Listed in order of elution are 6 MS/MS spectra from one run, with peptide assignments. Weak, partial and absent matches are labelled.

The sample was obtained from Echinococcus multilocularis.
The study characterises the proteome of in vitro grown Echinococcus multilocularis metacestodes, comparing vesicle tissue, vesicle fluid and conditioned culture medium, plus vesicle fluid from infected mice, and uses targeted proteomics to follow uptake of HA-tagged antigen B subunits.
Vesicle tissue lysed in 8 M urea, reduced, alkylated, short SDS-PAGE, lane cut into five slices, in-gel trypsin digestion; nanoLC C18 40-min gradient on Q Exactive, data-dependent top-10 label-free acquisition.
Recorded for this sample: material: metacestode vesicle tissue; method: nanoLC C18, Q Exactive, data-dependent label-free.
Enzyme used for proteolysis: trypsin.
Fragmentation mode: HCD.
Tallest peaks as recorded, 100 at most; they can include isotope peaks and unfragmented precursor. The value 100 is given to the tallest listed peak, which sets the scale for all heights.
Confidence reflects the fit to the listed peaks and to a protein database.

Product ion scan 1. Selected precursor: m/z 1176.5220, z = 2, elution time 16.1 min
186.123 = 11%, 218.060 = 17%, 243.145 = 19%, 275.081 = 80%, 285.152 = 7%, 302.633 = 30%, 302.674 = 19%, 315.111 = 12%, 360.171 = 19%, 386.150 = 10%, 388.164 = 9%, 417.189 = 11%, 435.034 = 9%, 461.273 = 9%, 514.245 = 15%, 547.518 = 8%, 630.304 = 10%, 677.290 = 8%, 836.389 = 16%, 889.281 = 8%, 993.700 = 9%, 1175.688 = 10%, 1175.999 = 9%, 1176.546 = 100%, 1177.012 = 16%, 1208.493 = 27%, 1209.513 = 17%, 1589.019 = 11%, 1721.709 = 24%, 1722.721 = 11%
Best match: C[+57.0215]GGIGGKPGC[+57.0215]AKPC[+57.0215]DTC[+57.0215]NGTGVK isolated at M+1
Assignment confidence: 90%
Formula: C92H155N31O33S4 | Organism: Echinococcus multilocularis | Residues the ladder does not order: C1-G2, G5-K7, P8-K12, P13-D15, T16-N18, G19-K23
Peak assignments: 186.123 [int. GK], 218.060 [b2], 243.145 [int. GGK], 275.081 [b3], 315.111 [int. PGC[+57.0215]], 360.171 [a4], 386.150 [int. PGC[+57.0215]A], 388.164 [b4], 417.189 [int. GC[+57.0215]AK], 461.273 [y5], 514.245 [int. PGC[+57.0215]AK], 630.304 [b7], 836.389 [y8], 1208.493 [y11], 1721.709 [y16], 1722.721 [y16 13C]

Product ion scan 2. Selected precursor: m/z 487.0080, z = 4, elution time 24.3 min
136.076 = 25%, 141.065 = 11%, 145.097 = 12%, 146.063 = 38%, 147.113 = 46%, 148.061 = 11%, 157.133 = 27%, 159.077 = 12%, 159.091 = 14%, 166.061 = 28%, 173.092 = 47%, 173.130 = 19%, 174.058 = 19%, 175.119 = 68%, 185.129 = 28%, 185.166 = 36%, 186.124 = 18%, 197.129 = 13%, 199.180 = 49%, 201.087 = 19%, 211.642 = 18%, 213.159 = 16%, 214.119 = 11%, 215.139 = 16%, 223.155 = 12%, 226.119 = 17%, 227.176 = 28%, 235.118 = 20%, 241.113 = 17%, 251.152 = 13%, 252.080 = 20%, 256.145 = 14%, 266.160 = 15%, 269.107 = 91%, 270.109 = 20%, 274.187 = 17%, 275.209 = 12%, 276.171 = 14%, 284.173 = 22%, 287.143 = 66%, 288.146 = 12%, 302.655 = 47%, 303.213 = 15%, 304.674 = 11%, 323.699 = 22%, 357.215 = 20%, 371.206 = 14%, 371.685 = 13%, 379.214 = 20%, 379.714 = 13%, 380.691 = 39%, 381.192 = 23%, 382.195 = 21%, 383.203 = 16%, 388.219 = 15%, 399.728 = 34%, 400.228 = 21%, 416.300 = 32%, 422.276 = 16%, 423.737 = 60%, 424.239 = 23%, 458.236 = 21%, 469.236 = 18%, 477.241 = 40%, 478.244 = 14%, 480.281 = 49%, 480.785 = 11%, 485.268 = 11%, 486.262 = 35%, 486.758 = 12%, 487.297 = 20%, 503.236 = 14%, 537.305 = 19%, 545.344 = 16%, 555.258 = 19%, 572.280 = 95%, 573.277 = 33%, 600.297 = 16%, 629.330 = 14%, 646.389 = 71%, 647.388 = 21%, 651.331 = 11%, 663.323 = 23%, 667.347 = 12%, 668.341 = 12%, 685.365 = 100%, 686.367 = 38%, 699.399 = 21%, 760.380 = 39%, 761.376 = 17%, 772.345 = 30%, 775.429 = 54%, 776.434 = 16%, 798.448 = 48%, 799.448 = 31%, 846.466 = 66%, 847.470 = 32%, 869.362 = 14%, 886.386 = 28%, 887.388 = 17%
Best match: KIDQDGDNVIAETELKR isolated at M+1
Assignment confidence: 99%
Formula: C81H138N24O31 | Organism: Echinococcus multilocularis | Residues the ladder does not order: K1-D3, G6-D7
Peak assignments: 175.119 [y1], 303.213 [y2], 323.699 [y5^2+], 357.215 [b3], 379.214 [y6-H2O^2+], 379.714 [y6-H2O^2+ 13C], 388.219 [y6^2+], 416.300 [y3], 423.737 [y7^2+], 424.239 [y7^2+ 13C], 480.281 [y8^2+], 480.785 [y8^2+ 13C], 485.268 [b4], 486.758 [prec^4+], 545.344 [y4], 600.297 [b5], 646.389 [y5], 647.388 [y5 13C], 772.345 [b7], 775.429 [y6], 776.434 [y6 13C], 846.466 [y7], 847.470 [y7 13C], 869.362 [b8-NH3], 886.386 [b8], 887.388 [b8 13C]

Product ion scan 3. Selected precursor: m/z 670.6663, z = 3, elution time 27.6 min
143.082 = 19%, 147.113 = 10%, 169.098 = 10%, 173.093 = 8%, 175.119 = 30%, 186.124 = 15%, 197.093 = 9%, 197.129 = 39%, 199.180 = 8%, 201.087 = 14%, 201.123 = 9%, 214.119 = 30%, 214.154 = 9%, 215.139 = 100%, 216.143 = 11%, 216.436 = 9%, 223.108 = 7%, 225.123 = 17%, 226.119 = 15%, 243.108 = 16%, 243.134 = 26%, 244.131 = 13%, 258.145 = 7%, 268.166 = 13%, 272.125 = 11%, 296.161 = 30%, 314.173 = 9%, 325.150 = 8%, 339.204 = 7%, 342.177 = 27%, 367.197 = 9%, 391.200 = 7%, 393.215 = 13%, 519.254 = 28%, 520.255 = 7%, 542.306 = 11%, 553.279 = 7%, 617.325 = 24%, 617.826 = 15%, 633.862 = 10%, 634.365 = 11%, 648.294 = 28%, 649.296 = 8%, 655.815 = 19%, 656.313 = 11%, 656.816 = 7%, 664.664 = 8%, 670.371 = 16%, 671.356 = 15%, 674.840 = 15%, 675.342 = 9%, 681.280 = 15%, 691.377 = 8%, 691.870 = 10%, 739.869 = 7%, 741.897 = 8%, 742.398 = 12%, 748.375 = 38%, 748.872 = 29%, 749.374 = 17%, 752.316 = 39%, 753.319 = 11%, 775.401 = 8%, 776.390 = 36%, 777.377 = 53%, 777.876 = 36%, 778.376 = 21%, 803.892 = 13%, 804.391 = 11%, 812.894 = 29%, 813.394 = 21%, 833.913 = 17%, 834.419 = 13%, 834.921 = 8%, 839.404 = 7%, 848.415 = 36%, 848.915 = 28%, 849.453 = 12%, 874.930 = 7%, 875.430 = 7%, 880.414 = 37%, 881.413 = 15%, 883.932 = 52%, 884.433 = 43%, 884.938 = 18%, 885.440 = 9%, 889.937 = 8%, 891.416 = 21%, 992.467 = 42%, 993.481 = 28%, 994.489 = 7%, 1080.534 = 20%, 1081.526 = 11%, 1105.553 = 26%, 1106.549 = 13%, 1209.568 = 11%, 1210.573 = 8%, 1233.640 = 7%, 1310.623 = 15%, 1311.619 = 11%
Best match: VNQIGSVTESIKAC[+57.0215]QMSR isolated at M+2
Assignment confidence: 80%
Could also be: VNQ[+0.9840]IGSVTESIKAC[+57.0215]QMSR isolated at M+1 (prob. 5%)
Deamidation and a 13C precursor both add about 1 Da.
Organism: Echinococcus multilocularis
Peak assignments, assuming the first: 175.119 [y1], 186.124 [a2], 197.093 [b2-NH3], 214.119 [b2], 226.119 [int. GSV-H2O], 244.131 [int. GSV], 258.145 [int. IGS], 325.150 [b3-NH3], 342.177 [b3], 655.815 [y11^2+], 656.313 [y11^2+ 13C], 656.816 [y11^2+ 13C2], 681.280 [y5], 739.869 [y13-H2O^2+], 752.316 [y6], 753.319 [y6 13C], 777.377 [y14^2+], 777.876 [y14^2+ 13C], 778.376 [y14^2+ 13C2], 833.913 [y15^2+], 834.419 [y15^2+ 13C], 834.921 [y15^2+ 13C2], 880.414 [y7], 881.413 [y7 13C], 1080.534 [y9], 1209.568 [y10], 1210.573 [y10 13C], 1310.623 [y11], 1311.619 [y11 13C]

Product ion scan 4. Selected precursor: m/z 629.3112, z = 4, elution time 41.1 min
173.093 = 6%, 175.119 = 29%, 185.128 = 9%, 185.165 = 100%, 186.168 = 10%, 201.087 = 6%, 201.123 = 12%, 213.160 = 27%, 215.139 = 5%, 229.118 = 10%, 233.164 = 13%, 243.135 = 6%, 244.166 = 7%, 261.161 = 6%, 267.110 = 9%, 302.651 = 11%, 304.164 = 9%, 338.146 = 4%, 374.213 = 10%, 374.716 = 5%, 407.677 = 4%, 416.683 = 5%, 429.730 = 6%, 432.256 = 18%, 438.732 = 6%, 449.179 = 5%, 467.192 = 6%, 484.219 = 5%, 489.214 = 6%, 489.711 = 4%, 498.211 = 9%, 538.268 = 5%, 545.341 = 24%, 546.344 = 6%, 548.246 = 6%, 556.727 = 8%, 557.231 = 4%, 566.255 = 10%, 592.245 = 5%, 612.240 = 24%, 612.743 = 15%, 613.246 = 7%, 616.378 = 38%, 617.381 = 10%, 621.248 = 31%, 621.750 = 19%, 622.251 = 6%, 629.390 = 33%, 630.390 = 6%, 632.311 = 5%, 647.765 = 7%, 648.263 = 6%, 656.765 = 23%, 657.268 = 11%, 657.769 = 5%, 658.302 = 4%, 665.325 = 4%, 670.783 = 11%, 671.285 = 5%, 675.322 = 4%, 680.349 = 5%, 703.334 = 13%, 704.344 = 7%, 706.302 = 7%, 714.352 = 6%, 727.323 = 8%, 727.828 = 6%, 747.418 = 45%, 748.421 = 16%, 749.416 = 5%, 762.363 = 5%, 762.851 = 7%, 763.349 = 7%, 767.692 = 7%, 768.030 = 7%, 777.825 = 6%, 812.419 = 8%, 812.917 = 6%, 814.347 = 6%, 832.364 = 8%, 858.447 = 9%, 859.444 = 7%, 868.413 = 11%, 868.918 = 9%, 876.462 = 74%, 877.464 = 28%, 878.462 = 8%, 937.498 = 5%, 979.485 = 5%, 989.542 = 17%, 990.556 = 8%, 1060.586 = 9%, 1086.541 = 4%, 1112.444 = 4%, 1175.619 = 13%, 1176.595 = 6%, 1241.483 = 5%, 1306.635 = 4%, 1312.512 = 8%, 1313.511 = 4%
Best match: LVEAEHVHEYMDAIEMALKER isolated at M+1
Assignment confidence: 99%
Formula: C109H173N29O35S2 | Organism: Echinococcus multilocularis | Residues the ladder does not order: L1-V2, E3-V7, H8-Y10
Peak assignments: 173.093 [int. EA-CO], 175.119 [y1], 185.128 [int. AI], 185.165 [a2], 186.168 [a2 13C], 201.087 [int. EA], 201.123 [int. VE-CO], 213.160 [b2], 215.139 [int. IE-CO], 229.118 [int. VE], 243.135 [int. IE], 267.110 [int. EH], 304.164 [y2], 338.146 [int. AEH], 374.213 [y6^2+], 374.716 [y6^2+ 13C], 429.730 [y7-H2O^2+], 432.256 [y3], 438.732 [y7^2+], 467.192 [int. EAEH], 545.341 [y4], 546.344 [y4 13C], 616.378 [y5], 617.381 [y5 13C], 727.323 [b12^2+], 727.828 [b12^2+ 13C], 747.418 [y6], 748.421 [y6 13C], 762.851 [b13^2+], 763.349 [b13^2+ 13C], 767.692 [y19^3+], 768.030 [y19^3+ 13C], 858.447 [y7-H2O], 859.444 [y7-H2O 13C], 868.413 [y14^2+], 868.918 [y14^2+ 13C], 876.462 [y7], 877.464 [y7 13C], 878.462 [y7 13C2], 989.542 [y8], 1060.586 [y9], 1175.619 [y10], 1306.635 [y11]

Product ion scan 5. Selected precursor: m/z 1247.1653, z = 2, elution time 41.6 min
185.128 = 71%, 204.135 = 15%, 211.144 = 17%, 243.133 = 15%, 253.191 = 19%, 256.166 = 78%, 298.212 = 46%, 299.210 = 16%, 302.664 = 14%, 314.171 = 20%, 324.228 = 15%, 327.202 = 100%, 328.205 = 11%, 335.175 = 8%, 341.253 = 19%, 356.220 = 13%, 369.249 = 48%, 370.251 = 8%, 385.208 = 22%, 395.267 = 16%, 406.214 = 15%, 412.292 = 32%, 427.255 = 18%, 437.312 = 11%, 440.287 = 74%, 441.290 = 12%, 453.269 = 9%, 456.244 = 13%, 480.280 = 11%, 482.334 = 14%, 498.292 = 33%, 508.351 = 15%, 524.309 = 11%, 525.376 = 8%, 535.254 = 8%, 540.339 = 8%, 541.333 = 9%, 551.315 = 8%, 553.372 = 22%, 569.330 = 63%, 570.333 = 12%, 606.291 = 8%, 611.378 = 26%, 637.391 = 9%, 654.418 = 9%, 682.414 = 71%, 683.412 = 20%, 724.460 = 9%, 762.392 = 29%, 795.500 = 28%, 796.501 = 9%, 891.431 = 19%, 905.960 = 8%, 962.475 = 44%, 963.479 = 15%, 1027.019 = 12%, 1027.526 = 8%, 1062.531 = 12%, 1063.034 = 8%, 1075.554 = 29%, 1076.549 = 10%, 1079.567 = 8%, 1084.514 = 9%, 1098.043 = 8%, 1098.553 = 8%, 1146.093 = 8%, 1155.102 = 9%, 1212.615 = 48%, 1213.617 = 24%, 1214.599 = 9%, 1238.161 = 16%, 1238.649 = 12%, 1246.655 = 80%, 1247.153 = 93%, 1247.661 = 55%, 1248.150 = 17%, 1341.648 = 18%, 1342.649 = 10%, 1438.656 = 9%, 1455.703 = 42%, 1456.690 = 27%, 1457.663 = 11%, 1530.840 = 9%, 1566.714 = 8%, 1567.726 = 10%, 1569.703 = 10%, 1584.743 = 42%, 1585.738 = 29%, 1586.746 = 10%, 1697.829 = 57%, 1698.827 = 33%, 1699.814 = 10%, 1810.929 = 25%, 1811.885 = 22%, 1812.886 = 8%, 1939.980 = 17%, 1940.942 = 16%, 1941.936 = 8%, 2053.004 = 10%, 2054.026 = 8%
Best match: IALAALEILENEHLAERAEAMGK isolated at M+1
Assignment confidence: 99%
Formula: C108H182N30O35S | Organism: Echinococcus multilocularis | Residues the ladder does not order: I1-A2, G22-K23
Peak assignments: 185.128 [b2], 204.135 [y2], 243.133 [int. LE], 256.166 [int. ALA], 298.212 [b3], 314.171 [int. ALE], 327.202 [int. ALAA], 328.205 [int. ALAA 13C], 335.175 [y3], 341.253 [a4], 356.220 [int. LEI], 369.249 [b4], 370.251 [b4 13C], 385.208 [int. AALE], 406.214 [y4], 412.292 [a5], 427.255 [int. ALEI], 440.287 [b5], 441.290 [b5 13C], 525.376 [a6], 535.254 [y5], 553.372 [b6], 606.291 [y6], 654.418 [a7], 682.414 [b7], 683.412 [b7 13C], 762.392 [y7], 795.500 [b8], 796.501 [b8 13C], 891.431 [y8], 905.960 [y16^2+], 962.475 [y9], 963.479 [y9 13C], 1027.019 [y18^2+], 1027.526 [y18^2+ 13C], 1062.531 [y19^2+], 1063.034 [y19^2+ 13C], 1075.554 [y10], 1076.549 [y10 13C], 1079.567 [b20^2+], 1098.043 [y20^2+], 1098.553 [y20^2+ 13C], 1212.615 [y11], 1213.617 [y11 13C], 1238.161 [prec-NH3^2+], 1246.655 [prec^2+], 1247.153 [prec^2+ 13C], 1247.661 [prec^2+ 13C2], 1341.648 [y12], 1342.649 [y12 13C], 1438.656 [y13-NH3], 1455.703 [y13], 1530.840 [b14], 1566.714 [y14-H2O], 1567.726 [y14-NH3], 1584.743 [y14], 1585.738 [y14 13C], 1586.746 [y14 13C2], 1697.829 [y15], 1698.827 [y15 13C], 1810.929 [y16], 1939.980 [y17]

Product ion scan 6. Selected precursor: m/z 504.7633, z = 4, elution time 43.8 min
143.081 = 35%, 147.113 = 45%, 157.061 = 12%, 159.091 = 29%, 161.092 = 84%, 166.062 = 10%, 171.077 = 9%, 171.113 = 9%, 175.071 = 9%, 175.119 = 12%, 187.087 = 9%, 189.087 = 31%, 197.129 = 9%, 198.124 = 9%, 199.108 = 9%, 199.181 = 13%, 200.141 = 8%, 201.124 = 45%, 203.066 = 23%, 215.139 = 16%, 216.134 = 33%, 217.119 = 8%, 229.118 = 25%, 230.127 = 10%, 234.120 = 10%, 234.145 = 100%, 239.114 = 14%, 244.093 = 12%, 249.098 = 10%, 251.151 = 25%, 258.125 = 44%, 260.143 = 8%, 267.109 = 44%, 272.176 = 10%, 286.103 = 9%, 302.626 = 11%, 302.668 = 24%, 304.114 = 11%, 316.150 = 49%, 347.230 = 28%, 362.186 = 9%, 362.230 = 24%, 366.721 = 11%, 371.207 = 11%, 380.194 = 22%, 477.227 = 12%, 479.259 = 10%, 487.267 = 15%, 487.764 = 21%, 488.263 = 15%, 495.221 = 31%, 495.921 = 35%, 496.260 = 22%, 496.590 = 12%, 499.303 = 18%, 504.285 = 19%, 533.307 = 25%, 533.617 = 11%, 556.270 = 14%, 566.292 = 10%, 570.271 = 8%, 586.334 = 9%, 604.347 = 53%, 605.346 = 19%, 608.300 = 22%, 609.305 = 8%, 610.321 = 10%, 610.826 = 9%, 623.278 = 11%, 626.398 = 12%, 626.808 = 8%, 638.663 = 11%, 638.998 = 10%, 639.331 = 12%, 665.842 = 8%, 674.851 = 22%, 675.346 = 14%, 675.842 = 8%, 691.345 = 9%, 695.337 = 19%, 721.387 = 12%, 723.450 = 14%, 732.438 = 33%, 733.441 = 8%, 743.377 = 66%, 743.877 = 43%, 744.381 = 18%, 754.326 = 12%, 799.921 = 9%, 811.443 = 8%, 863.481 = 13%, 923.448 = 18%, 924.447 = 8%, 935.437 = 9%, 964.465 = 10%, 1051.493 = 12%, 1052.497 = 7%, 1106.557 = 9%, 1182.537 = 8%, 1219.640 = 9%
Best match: TSDLIHEIDQMKAWISK isolated at M+1
Assignment confidence: 99%
Formula: C89H143N23O28S | Residues the ladder does not order: D9-Q10
Peak assignments: 147.113 [y1], 159.091 [imm W], 161.092 [a2], 171.077 [b2-H2O], 175.071 [int. SD-CO], 189.087 [b2], 200.141 [int. KA], 201.124 [int. IS], 203.066 [int. SD], 216.134 [y2-H2O], 217.119 [y2-NH3], 229.118 [int. DL], 230.127 [int. AW-CO], 234.145 [y2], 239.114 [int. HE-CO], 244.093 [int. DQ], 249.098 [int. HE-H2O], 251.151 [int. IH], 258.125 [int. AW], 260.143 [int. MK], 267.109 [int. HE], 286.103 [b3-H2O], 304.114 [b3], 316.150 [int. SDL], 347.230 [y3], 366.721 [y6^2+], 371.207 [int. AWI], 380.194 [int. IHE], 479.259 [int. DLIH], 487.267 [y8-H2O^2+], 487.764 [y8-NH3^2+], 488.263 [y8-NH3^2+ 13C], 495.221 [int. HEID], 495.921 [y12^3+], 496.260 [y12^3+ 13C], 496.590 [y12^3+ 13C2], 499.303 [int. KAWI], 533.307 [y4], 533.617 [y13^3+], 586.334 [y5-H2O], 604.347 [y5], 605.346 [y5 13C], 610.321 [y10^2+], 610.826 [y10^2+ 13C], 638.663 [y16^3+], 638.998 [y16^3+ 13C], 639.331 [y16^3+ 13C2], 665.842 [y11-H2O^2+], 674.851 [y11^2+], 732.438 [y6], 733.441 [y6 13C], 743.377 [y12^2+], 743.877 [y12^2+ 13C], 744.381 [y12^2+ 13C2], 799.921 [y13^2+], 863.481 [y7], 1106.557 [y9], 1219.640 [y10]